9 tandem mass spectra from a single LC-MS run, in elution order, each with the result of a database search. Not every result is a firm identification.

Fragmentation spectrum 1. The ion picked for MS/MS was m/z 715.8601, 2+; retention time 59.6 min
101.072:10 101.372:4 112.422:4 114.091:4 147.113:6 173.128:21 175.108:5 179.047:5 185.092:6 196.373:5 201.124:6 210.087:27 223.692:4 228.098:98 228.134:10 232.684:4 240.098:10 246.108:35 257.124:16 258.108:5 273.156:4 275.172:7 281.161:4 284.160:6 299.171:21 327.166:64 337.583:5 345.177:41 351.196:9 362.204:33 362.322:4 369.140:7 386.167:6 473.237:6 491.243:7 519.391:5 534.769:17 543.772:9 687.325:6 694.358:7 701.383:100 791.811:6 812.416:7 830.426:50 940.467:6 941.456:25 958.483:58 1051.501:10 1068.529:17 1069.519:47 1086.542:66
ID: (carb)-TTVQQEPLESGAK, 99%
Elemental formula: C59H99N17O24; Precursor error: +0.5 ppm; Protein match: YLP motif-containing protein 1 (YLPM1, P49750); Protein's organism: Homo sapiens
Assigned peaks: 101.072 [imm. Q]; 147.113 [y1]; 201.124 [y2-NH3]; 228.098 [b2-H2O]; 228.134 [internal-VQ]; 240.098 [internal-QE-H2O]; 246.108 [b2]; 257.124 [internal-QQ]; 258.108 [internal-QE]; 275.172 [y3]; 327.166 [b3-H2O]; 345.177 [b3]; 351.196 [y7++]; 362.204 [y4]; 386.167 [internal-QQE]; 473.237 [b4]; 491.243 [y5]; 534.769 [y10-H2O++]; 543.772 [y10++]; 701.383 [y7]; 812.416 [y8-H2O]; 830.426 [y8]; 940.467 [b8]; 941.456 [y9-NH3]; 958.483 [y9]; 1051.501 [b9-H2O]; 1068.529 [y10-H2O]; 1069.519 [b9]; 1086.542 [y10]

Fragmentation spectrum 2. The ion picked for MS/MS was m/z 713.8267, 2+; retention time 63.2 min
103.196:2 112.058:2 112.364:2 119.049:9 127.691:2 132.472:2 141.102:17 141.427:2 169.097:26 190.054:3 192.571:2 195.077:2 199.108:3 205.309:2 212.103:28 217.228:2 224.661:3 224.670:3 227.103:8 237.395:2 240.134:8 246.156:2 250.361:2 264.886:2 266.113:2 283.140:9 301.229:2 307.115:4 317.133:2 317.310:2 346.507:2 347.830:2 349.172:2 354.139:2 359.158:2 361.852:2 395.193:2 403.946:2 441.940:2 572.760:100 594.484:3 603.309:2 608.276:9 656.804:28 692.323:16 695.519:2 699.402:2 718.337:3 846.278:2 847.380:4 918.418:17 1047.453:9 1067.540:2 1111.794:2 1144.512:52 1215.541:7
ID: (carb)-APAPEAEDEEVAR, 99%
Elemental formula: C58H91N17O25; Precursor error: +1.2 ppm; Protein match: Retinol dehydrogenase 13 (RDH13, Q8NBN7); Protein's organism: Homo sapiens
Assigned peaks: 141.102 [internal-PA-CO]; 169.097 [internal-PA]; 199.108 [internal-PE-CO]; 212.103 [b2]; 227.103 [internal-PE]; 246.156 [y2]; 283.140 [b3]; 395.193 [internal-PAPE]; 572.760 [y10++]; 603.309 [y5]; 608.276 [y11++]; 656.804 [y12++]; 718.337 [y6]; 847.380 [y7]; 918.418 [y8]; 1047.453 [y9]; 1144.512 [y10]; 1215.541 [y11]

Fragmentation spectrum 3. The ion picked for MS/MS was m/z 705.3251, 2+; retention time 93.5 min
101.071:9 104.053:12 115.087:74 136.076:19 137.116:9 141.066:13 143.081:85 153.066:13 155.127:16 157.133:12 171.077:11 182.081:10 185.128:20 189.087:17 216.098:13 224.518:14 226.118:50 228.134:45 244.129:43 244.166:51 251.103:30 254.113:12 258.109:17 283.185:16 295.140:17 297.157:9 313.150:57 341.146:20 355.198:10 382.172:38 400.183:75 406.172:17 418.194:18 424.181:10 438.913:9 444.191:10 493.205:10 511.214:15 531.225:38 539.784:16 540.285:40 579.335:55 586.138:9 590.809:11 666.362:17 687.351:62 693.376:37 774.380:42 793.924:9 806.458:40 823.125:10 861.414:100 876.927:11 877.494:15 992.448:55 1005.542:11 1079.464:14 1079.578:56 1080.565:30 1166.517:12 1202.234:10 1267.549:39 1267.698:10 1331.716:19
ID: (carb)-VTSSMSSPSMQPK, 99%
Elemental formula: C56H96N16O22S2; Precursor error: +2.1 ppm; Protein match: Liprin-alpha-1 (PPFIA1, Q13136); Protein's organism: Homo sapiens
Assigned peaks: 101.071 [imm. Q]; 104.053 [imm. M]; 115.087 [a1]; 143.081 [b1]; 171.077 [internal-TS-H2O]; 189.087 [internal-TS]; 226.118 [b2-H2O]; 244.129 [b2]; 244.166 [y2]; 313.150 [b3-H2O]; 355.198 [y3-NH3]; 400.183 [b4-H2O]; 418.194 [b4]; 444.191 [internal-PSMQ]; 531.225 [b5-H2O]; 687.351 [y6]; 774.380 [y7]; 861.414 [y8]; 992.448 [y9]; 1166.517 [y11]

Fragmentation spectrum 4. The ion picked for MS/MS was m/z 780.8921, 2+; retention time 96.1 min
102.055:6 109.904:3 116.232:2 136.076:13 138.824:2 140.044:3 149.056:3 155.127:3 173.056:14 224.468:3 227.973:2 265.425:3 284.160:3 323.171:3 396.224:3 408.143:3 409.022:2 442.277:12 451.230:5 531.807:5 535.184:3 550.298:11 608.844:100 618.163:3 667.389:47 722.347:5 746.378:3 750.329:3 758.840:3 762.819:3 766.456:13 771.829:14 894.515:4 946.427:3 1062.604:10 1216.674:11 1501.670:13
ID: (carb)-EGDPGPAQVPQPAVR, 99%
Elemental formula: C66H105N21O23; Precursor error: +0.3 ppm; Protein match: Uncharacterized protein KIAA1671 (KIAA1671, Q9BY89); Protein's organism: Homo sapiens
Assigned peaks: 102.055 [imm. E]; 173.056 [b1]; 323.171 [internal-PQP]; 396.224 [internal-PAQV]; 442.277 [y4]; 451.230 [internal-PGPAQ]; 531.807 [y10++]; 550.298 [internal-PGPAQV]; 608.844 [y12++]; 667.389 [y6]; 766.456 [y7]; 894.515 [y8]; 1062.604 [y10]; 1216.674 [y12]

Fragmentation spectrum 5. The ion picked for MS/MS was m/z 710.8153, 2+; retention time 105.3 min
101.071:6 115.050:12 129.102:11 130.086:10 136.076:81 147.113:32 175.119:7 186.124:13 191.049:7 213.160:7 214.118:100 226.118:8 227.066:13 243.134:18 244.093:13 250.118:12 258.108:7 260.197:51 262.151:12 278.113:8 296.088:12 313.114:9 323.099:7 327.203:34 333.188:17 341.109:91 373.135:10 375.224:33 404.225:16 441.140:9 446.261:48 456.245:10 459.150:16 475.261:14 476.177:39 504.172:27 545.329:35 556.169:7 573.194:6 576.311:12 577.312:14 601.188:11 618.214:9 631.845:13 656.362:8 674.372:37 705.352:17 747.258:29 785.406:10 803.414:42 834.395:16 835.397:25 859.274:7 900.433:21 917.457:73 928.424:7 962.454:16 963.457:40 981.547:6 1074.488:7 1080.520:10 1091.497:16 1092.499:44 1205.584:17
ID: (pyro)-QDNYNEEVADLK, 99%
Elemental formula: C60H89N15O25; Precursor error: +0.5 ppm; Protein match: Activating signal cointegrator 1 complex subunit 3 (ASCC3, Q8N3C0); Protein's organism: Homo sapiens
Assigned peaks: 101.071 [imm. Q]; 129.102 [y1-H2O]; 130.086 [y1-NH3]; 136.076 [imm. Y]; 147.113 [y1]; 227.066 [b2]; 244.093 [internal-NE]; 250.118 [internal-NY-CO]; 260.197 [y2]; 278.113 [internal-NY]; 313.114 [a3]; 323.099 [b3-H2O]; 341.109 [b3]; 373.135 [internal-NEE]; 375.224 [y3]; 446.261 [y4]; 476.177 [a4]; 504.172 [b4]; 545.329 [y5]; 601.188 [b5-NH3]; 618.214 [b5]; 656.362 [y6-H2O]; 674.372 [y6]; 747.258 [b6]; 785.406 [y7-H2O]; 803.414 [y7]; 859.274 [b7-NH3]; 900.433 [y8-NH3]; 917.457 [y8]; 1080.520 [y9]

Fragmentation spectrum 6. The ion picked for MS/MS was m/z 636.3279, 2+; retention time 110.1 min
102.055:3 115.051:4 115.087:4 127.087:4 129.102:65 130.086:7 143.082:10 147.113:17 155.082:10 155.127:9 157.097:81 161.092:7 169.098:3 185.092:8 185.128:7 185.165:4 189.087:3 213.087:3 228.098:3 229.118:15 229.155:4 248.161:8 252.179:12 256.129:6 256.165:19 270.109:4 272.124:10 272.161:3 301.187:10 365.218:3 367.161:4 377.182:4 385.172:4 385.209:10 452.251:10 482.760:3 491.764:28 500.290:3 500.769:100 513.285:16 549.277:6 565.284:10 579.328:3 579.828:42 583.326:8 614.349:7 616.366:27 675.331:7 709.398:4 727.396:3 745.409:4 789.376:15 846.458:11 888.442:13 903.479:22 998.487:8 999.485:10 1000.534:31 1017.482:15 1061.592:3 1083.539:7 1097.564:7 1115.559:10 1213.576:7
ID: (carb)-LDPGTEPLGTTK, 99%
Elemental formula: C54H90N14O21; Precursor error: +0.6 ppm; Protein match: Testis-expressed protein 264 (TEX264, Q9Y6I9); Protein's organism: Homo sapiens
Assigned peaks: 102.055 [imm. E]; 127.087 [internal-PG-CO]; 129.102 [a1]; 130.086 [y1-NH3]; 147.113 [y1]; 155.082 [internal-PG]; 157.097 [b1]; 185.092 [internal-DP-CO]; 213.087 [internal-DP]; 248.161 [y2]; 256.129 [internal-PGT]; 270.109 [internal-DPG]; 272.124 [b2]; 272.161 [internal-LGT]; 385.172 [internal-PGTE]; 491.764 [y10-H2O++]; 500.769 [y10++]; 549.277 [y11-H2O++]; 616.366 [y6]; 727.396 [y7-H2O]; 745.409 [y7]; 846.458 [y8]; 903.479 [y9]; 1000.534 [y10]; 1115.559 [y11]

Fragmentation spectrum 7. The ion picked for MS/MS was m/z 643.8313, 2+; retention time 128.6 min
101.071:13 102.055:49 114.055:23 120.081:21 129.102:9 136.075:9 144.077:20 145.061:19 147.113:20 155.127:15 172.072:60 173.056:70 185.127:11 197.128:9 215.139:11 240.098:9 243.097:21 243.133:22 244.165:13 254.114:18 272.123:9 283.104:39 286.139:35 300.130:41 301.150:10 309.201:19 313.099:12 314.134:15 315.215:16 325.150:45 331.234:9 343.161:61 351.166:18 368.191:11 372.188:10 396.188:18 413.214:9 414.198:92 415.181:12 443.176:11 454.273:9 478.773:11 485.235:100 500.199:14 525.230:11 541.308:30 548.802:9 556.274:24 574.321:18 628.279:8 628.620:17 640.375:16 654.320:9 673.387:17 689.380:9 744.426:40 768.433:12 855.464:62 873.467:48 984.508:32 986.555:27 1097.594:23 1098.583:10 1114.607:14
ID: (carb)-Q(deam)QLEAVNEAIK, 60%; (carb)-QQLEAVNEAIK selected as M+1, 30%; (carb)-QQ(deam)LEAVNEAIK, 5%
Protein match: Structural maintenance of chromosomes protein 2 (SMC2, O95347); Protein's organism: Homo sapiens
Assigned peaks for the leading candidate: 101.071 [imm. Q]; 102.055 [imm. E]; 129.102 [y1-H2O]; 145.061 [a1]; 147.113 [y1]; 173.056 [b1]; 283.104 [b2-H2O]; 325.150 [internal-VNE-H2O]; 331.234 [y3]; 343.161 [internal-VNE]; 396.188 [b3-H2O]; 414.198 [b3]; 525.230 [b4-H2O]; 548.802 [y10-H2O++]; 574.321 [y5]; 673.387 [y6]; 744.426 [y7]; 855.464 [y8-H2O]; 873.467 [y8]; 986.555 [y9]; 1114.607 [y10]

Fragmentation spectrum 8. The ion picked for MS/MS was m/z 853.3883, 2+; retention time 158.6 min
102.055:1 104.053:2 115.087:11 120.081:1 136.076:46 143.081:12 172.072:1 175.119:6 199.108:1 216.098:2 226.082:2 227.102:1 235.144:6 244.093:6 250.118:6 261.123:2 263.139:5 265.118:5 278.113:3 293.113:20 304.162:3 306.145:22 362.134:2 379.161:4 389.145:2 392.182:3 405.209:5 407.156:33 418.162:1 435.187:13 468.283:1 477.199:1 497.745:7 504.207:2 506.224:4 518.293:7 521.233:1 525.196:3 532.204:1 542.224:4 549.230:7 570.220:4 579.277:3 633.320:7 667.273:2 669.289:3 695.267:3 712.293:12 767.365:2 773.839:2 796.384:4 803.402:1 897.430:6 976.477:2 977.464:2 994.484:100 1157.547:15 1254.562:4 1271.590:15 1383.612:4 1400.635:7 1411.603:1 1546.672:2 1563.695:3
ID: (carb)-VYENYPTYDLTER, 99%
Elemental formula: C76H108N18O27; Precursor error: -0.6 ppm; Protein match: Protein DEK (DEK, P35659); Protein's organism: Homo sapiens
Assigned peaks: 102.055 [imm. E]; 115.087 [a1]; 136.076 [imm. Y]; 143.081 [b1]; 175.119 [y1]; 199.108 [internal-PT]; 216.098 [internal-EN-CO]; 226.082 [internal-EN-H2O]; 244.093 [internal-EN]; 250.118 [internal-NY-CO]; 261.123 [internal-YP]; 265.118 [internal-TY]; 278.113 [internal-NY]; 293.113 [internal-YE]; 304.162 [y2]; 306.145 [b2]; 389.145 [internal-YEN-H2O]; 392.182 [internal-YDL]; 405.209 [y3]; 407.156 [internal-YEN]; 435.187 [b3]; 477.199 [internal-PTYD]; 497.745 [y8++]; 504.207 [internal-ENYP]; 518.293 [y4]; 521.233 [a4]; 532.204 [b4-NH3]; 549.230 [b4]; 570.220 [internal-YENY]; 579.277 [y9++]; 633.320 [y5]; 695.267 [b5-NH3]; 712.293 [b5]; 773.839 [y12-NH3++]; 796.384 [y6]; 897.430 [y7]; 976.477 [y8-H2O]; 977.464 [y8-NH3]; 994.484 [y8]; 1157.547 [y9]; 1254.562 [y10-NH3]; 1271.590 [y10]; 1383.612 [y11-NH3]; 1400.635 [y11]; 1546.672 [y12-NH3]; 1563.695 [y12]

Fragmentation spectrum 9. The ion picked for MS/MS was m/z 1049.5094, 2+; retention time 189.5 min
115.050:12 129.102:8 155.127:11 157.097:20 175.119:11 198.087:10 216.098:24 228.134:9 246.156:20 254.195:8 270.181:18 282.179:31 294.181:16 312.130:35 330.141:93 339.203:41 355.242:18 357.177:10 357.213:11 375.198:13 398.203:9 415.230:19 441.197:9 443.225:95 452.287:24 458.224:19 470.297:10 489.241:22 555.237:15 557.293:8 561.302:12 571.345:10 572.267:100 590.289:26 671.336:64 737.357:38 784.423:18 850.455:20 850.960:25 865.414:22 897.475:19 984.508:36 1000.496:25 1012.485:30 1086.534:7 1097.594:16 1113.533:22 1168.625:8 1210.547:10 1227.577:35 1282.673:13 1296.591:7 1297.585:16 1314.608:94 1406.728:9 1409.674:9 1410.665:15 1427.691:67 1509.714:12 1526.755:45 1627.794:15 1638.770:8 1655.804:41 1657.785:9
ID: (carb)-ATNIEVLSNTFQFTNEAR, 99%
Elemental formula: C90H140N26O32; Precursor error: -4.0 ppm; Protein match: Cold shock domain-containing protein E1 (CSDE1, O75534); Protein's organism: Homo sapiens
Assigned peaks: 115.050 [b1]; 175.119 [y1]; 198.087 [b2-H2O]; 216.098 [b2]; 228.134 [internal-NI]; 246.156 [y2]; 312.130 [b3-H2O]; 330.141 [b3]; 357.177 [internal-NIE]; 375.198 [y3]; 415.230 [a4]; 443.225 [b4]; 458.224 [internal-TNIE]; 489.241 [y4]; 555.237 [b5-NH3]; 572.267 [b5]; 590.289 [y5]; 671.336 [b6]; 737.357 [y6]; 784.423 [b7]; 865.414 [y7]; 1012.485 [y8]; 1086.534 [b10]; 1113.533 [y9]; 1210.547 [y10-NH3]; 1227.577 [y10]; 1296.591 [y11-H2O]; 1297.585 [y11-NH3]; 1314.608 [y11]; 1409.674 [y12-H2O]; 1410.665 [y12-NH3]; 1427.691 [y12]; 1526.755 [y13]; 1638.770 [y14-NH3]; 1655.804 [y14]

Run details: The biological source of the sample is Homo sapiens. Conditions of this sample: material: cells; strain: 143B.TK- and its rho0 derivative (mixed); method: SILAC labelling, Q Exactive; silac mix: rho0 cells versus parental 143B.TK- cells. The proteins were cleaved with trypsin. Peptide fragmentation: HCD.